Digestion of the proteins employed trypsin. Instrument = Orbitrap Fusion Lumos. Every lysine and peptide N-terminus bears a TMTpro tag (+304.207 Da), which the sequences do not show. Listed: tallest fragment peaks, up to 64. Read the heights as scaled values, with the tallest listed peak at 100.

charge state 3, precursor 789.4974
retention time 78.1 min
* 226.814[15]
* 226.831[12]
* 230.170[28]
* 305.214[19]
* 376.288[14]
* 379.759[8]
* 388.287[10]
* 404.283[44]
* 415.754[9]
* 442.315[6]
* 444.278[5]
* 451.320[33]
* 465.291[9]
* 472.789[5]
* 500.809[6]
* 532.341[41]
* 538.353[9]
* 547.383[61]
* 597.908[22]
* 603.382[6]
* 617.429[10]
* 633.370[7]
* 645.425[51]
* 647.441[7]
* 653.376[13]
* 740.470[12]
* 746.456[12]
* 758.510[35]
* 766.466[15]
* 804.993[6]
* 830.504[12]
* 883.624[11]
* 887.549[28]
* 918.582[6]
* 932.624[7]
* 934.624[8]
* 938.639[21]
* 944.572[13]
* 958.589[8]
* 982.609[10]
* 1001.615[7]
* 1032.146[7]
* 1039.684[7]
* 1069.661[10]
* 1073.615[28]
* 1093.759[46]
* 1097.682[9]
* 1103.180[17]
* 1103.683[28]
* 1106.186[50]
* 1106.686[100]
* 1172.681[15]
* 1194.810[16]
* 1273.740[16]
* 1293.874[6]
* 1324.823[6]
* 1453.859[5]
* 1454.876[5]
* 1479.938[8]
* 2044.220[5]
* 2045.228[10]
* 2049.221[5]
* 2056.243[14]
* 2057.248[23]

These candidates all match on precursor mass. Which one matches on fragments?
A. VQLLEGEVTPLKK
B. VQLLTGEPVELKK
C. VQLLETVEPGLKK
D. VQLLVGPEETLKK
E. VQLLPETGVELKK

A, which is VQLLEGEVTPLKK. Per candidate, the matched b and y ions number 22 for A, 9 for B, 12 for C, 9 for D and 9 for E.

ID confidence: 0.99
Matched peaks: y4^2+ = 547.383, b3 = 645.425, y4 = 1093.759, b1 = 404.283, b2 = 532.341, b4 = 758.510, y1 = 451.320, b7 = 1073.615, b5 = 887.549, y5^2+ = 597.908, whole tag = 305.214, b9 = 1273.740, y5 = 1194.810, b8 = 1172.681, a1 = 376.288, b6 = 944.572, y8^2+ = 740.470, y2 = 883.624, a3 = 617.429, y8 = 1479.938, b12^2+ = 958.589, y6^2+ = 647.441, y2^2+ = 442.315, y6 = 1293.874, y9^2+ = 804.993